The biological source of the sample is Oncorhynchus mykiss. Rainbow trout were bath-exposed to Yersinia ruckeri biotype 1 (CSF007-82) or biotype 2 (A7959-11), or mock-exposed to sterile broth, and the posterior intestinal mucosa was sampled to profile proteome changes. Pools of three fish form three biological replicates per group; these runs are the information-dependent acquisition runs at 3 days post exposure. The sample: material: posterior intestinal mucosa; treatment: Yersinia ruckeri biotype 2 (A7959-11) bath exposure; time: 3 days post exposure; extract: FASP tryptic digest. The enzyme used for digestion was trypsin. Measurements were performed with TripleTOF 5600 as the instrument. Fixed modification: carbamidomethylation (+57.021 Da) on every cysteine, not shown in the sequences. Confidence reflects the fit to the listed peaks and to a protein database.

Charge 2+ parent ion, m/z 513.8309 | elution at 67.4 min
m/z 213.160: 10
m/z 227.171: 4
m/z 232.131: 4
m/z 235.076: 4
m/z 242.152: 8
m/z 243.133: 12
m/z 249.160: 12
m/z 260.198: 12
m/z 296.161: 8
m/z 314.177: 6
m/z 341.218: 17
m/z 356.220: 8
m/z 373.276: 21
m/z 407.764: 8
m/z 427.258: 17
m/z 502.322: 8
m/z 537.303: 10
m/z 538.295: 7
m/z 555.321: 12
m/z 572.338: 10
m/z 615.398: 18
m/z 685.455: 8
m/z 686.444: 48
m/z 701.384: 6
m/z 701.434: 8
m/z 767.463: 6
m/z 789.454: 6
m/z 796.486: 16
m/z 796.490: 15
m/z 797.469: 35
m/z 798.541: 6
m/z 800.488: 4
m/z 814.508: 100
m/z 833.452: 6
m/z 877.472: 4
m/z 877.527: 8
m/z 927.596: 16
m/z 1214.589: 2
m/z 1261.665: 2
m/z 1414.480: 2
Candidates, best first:
1. VLQALELLK (99%)
Modifications: none | Cleavages seen: 7 of 8 | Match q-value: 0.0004 | Measured neutral mass: 1025.647 Da
Peak labels:
m/z 213.160: 10 = b2
m/z 227.171: 4 = ?
m/z 232.131: 4 = ?
m/z 235.076: 4 = ?
m/z 242.152: 8 = int LQ
m/z 243.133: 12 = int LE
m/z 249.160: 12 = ?
m/z 260.198: 12 = y2
m/z 296.161: 8 = ?
m/z 314.177: 6 = ?
m/z 341.218: 17 = b3
m/z 356.220: 8 = int LEL
m/z 373.276: 21 = y3
m/z 407.764: 8 = ?
m/z 427.258: 17 = int ALEL
m/z 502.322: 8 = y4
m/z 537.303: 10 = ?
m/z 538.295: 7 = ?
m/z 555.321: 12 = ?
m/z 572.338: 10 = ?
m/z 615.398: 18 = y5
m/z 685.455: 8 = ?
m/z 686.444: 48 = y6
m/z 701.384: 6 = ?
m/z 701.434: 8 = ?
m/z 767.463: 6 = b7
m/z 789.454: 6 = ?
m/z 796.486: 16 = ?
m/z 796.490: 15 = y7-H2O
m/z 797.469: 35 = y7-NH3
m/z 798.541: 6 = ?
m/z 800.488: 4 = ?
m/z 814.508: 100 = y7
m/z 833.452: 6 = ?
m/z 877.472: 4 = ?
m/z 877.527: 8 = ?
m/z 927.596: 16 = y8
m/z 1214.589: 2 = ?
m/z 1261.665: 2 = ?
m/z 1414.480: 2 = ?